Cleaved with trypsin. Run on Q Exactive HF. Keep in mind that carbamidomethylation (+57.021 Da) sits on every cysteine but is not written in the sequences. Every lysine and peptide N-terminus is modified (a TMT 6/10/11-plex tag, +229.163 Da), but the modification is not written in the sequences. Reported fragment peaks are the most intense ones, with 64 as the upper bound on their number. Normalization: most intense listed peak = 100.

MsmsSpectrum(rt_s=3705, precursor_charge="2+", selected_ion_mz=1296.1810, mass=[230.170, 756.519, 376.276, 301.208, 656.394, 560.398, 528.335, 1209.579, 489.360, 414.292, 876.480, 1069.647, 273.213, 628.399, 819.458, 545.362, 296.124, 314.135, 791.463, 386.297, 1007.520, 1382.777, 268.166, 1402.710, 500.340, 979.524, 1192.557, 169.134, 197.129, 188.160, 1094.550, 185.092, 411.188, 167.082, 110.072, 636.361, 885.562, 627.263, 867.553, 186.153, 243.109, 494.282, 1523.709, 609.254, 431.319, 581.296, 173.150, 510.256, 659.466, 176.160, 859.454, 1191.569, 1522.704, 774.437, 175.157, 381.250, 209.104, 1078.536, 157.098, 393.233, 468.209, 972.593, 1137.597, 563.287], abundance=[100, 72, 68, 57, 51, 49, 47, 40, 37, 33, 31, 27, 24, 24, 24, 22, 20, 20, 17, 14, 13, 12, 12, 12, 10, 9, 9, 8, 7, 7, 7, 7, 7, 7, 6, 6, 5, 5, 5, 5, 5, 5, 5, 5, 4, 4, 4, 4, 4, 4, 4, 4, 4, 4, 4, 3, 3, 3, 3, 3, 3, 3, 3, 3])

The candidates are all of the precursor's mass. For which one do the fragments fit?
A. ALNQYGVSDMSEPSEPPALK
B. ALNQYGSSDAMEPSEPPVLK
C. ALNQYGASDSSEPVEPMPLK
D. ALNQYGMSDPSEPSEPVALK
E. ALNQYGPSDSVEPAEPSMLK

Option D.

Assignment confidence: 99%
Peak identities: {"157.098": "int. PS-CO", "167.082": "int. PS-H2O", "169.134": "int. PV-CO", "185.092": "int. PS", "197.129": "int. PV", "230.170": "intact tag", "243.109": "int. NQ", "268.166": "int. PVA", "273.213": "a1", "296.124": "int. PSE-H2O", "301.208": "b1", "314.135": "int. PSE", "376.276": "y1", "381.250": "int. PVAL", "386.297": "a2", "411.188": "int. PSEP", "414.292": "b2", "489.360": "y2", "500.340": "a3", "510.256": "int. PSEPV", "528.335": "b3", "560.398": "y3", "581.296": "int. PSEPVA", "627.263": "int. PSEPSE", "628.399": "a4", "656.394": "b4", "659.466": "y4", "756.519": "y5", "791.463": "a5", "819.458": "b5", "859.454": "b6-NH3", "867.553": "y6-H2O", "876.480": "b6", "885.562": "y6", "972.593": "y7", "979.524": "a7", "1007.520": "b7", "1069.647": "y8", "1094.550": "b8", "1191.569": "b9-H2O", "1192.557": "b9-NH3", "1209.579": "b9", "1382.777": "y11", "1522.704": "b12", "1523.709": "b12+i"}